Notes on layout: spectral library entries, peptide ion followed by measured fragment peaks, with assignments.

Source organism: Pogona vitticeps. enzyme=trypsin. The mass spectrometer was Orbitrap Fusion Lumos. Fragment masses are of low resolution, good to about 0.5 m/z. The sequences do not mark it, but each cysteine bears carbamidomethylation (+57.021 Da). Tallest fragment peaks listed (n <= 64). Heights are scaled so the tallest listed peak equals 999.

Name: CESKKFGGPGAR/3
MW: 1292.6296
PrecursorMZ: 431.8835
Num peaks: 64
175.1 118 y1
199.1 144
200.7 341 y4++
212.1 105
216.2 152
227.2 93
229.2 110 y2-NH3 or y5++
244.1 106
262.1 274 a2
272.2 100
290.0 146 b2
303.2 205 y3
308.2 94
317.4 93
327.0 97
335.9 144
338.2 95
341.0 109
342.2 136
343.1 422
344.1 151
345.0 218
346.0 98
358.5 148
360.1 355
361.0 932
361.9 179
368.1 183
372.8 182
376.9 200
380.1 111
382.0 196
383.3 143
389.8 361
395.5 321 y8++
396.6 99
400.3 466 y4
404.5 113
411.0 192
414.2 184
415.1 229
416.1 145
422.5 137
423.2 167
426.2 999 precursor-H2O+++
427.0 185
457.3 364 y5
459.2 106 y9++
467.5 101
473.3 100
489.0 98
491.1 124
494.2 161
500.2 100
503.0 619 y10++
508.9 116
514.3 853 y6
523.9 114
558.5 226
567.6 247 y11++
605.3 130 a5
634.4 137
661.4 729 y7
789.5 362 y8
Conf.: 99%

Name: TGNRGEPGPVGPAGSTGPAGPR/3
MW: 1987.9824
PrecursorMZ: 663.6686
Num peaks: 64
433.9 295 b9++
469.5 158
483.3 213 b10++
484.4 676 y11++
497.3 171 y5
503.5 175
511.9 215 b11++
512.9 455 y12++
535.1 132
537.6 177
549.1 123
554.4 208 y6
560.4 166 b12++
562.9 132
572.2 157
587.4 179
590.2 119
595.7 208
604.9 272
610.6 272
613.4 302
615.3 639 b6
617.5 120
619.5 129
620.5 160
627.1 272
628.2 132
631.2 183
634.7 118
636.5 125
642.3 408
643.0 171
645.9 215
652.2 134
655.3 402 y7
659.9 269
688.0 306 y16++
712.5 139
716.4 127
723.4 133
735.1 195
742.4 444 y8
746.3 138
754.5 131
763.4 188
769.4 723 b8
770.2 166 b8 M+1
781.6 114
784.6 149
799.5 984 y9
809.6 117
812.4 144
845.3 130
853.2 123
870.4 405 y10
887.2 137
900.8 152
937.5 367
965.5 792 b10
967.5 944 y11
994.5 121
1022.5 999 b11
1024.5 638 y12
1123.6 164 y13
Conf.: 99%

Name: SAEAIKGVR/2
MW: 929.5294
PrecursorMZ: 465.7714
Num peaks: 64
159.0 263 b2
169.1 126
175.1 98 y1
201.1 78
226.3 88
240.2 153
288.2 233 b3
297.4 85
306.4 100
319.4 70
322.4 210 y6++
331.2 290 y3
333.3 78
347.1 97
350.7 75
353.9 97
359.2 294 b4
360.4 111
368.3 122
374.7 147
378.0 373
378.7 106
386.8 453 y7++
387.5 145
394.3 70
410.4 82
422.5 252 y8++
433.3 100
438.4 89
439.3 173
441.4 109
443.3 104
448.2 152
456.5 196
457.4 122
459.4 580 y4
462.6 310
471.9 999
480.5 78
494.7 67
504.2 244
519.6 85
525.4 109
528.5 133
536.5 110
560.2 66
572.4 538 y5
573.5 87 y5 M+1
578.9 161
593.4 84
594.4 151
611.4 328
637.4 67
643.4 701 y6
644.3 85 y6 M+1
651.5 66
657.6 76
672.1 67
693.1 90
707.3 316
708.1 79
754.4 74 y7-H2O
772.5 768 y7
803.6 82
Conf.: 99%